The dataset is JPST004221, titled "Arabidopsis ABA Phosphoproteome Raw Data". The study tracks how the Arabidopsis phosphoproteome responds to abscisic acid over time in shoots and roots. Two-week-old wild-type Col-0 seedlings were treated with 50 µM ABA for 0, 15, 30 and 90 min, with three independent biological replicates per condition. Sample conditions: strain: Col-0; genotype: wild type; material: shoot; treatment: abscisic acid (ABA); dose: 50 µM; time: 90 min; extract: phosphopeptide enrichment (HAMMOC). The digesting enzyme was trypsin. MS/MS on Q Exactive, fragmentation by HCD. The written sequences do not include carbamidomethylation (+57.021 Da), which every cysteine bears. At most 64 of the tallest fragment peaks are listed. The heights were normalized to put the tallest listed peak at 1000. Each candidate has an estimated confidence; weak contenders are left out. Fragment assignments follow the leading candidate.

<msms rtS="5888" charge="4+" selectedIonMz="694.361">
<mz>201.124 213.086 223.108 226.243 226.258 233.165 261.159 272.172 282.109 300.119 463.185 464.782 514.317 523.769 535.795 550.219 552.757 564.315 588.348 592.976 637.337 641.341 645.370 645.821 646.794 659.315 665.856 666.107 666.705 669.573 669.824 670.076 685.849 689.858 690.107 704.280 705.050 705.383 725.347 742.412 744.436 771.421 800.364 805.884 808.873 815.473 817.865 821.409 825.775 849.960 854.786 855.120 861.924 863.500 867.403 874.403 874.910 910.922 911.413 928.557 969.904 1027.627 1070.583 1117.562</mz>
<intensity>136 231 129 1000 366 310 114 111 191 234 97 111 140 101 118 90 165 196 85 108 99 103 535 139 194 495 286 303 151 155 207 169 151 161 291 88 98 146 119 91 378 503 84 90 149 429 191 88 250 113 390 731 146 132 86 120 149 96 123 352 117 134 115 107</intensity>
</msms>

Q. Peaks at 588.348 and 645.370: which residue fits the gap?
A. With a residue mass of 57.021, glycine (G) matches the gap of 57.022.

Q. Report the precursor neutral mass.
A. Take the m/z, subtract 1.00728, multiply what remains by 4, and you get 2773.415 Da.

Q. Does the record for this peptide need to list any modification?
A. No, there is none to report.

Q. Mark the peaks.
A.
m/z 201.124: internal-SL
m/z 213.086: b2
m/z 272.172: y2
m/z 282.109: b3-H2O
m/z 300.119: b3
m/z 463.185: b4
m/z 464.782: y9++
m/z 514.317: y10++
m/z 550.219: b5
m/z 588.348: y5
m/z 641.341: y24++++
m/z 645.370: y6
m/z 689.858: p-H2O++++
m/z 690.107: p-NH3++++
m/z 742.412: y21+++
m/z 744.436: y7
m/z 771.421: y22+++
m/z 815.473: y8
m/z 817.865: b15++
m/z 825.775: y23+++
m/z 849.960: y16++
m/z 854.786: y24+++
m/z 855.120: y24+++ iso1
m/z 874.403: b16++
m/z 874.910: b16++ iso1
m/z 928.557: y9
m/z 1027.627: y10

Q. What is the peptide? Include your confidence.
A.
1) DPSYSLDGLKEENDAIVLAVGSTKPR, probability 99%